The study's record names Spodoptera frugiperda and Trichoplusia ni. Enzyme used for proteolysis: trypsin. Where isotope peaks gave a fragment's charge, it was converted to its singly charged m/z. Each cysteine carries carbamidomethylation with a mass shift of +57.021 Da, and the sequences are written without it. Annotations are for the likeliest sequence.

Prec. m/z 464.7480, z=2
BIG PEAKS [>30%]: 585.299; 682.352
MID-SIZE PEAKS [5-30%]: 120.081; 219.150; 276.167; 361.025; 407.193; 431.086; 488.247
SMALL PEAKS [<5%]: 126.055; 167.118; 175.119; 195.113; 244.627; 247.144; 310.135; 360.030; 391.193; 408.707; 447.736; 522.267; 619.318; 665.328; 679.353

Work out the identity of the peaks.
y6 at 682.352, y5 at 585.299, y2 at 276.167, a2 at 219.150, y4 at 488.247, Imm-F at 120.081, int. PPPD at 407.193, b2 at 247.144, y4 2+ at 244.627, int. PP at 195.113, int. PP-CO at 167.118, y1 at 175.119, y3 at 391.193, y6-NH3 at 665.328

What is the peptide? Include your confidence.
FVPPPDTR (confidence 99%)

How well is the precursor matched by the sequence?
The calculated value is m/z 464.7480, and the resulting error is 0.0 ppm.

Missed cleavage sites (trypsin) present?
There are none.

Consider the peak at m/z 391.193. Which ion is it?
Peak at m/z 391.193, assigned y3: the last 3 residues (DTR), charge 1+.

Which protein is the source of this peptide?
RNA helicase (LOC113506242, A0A7E5WX62, Trichoplusia ni), residues 579 to 586 (other genes whose proteins hold it: 1).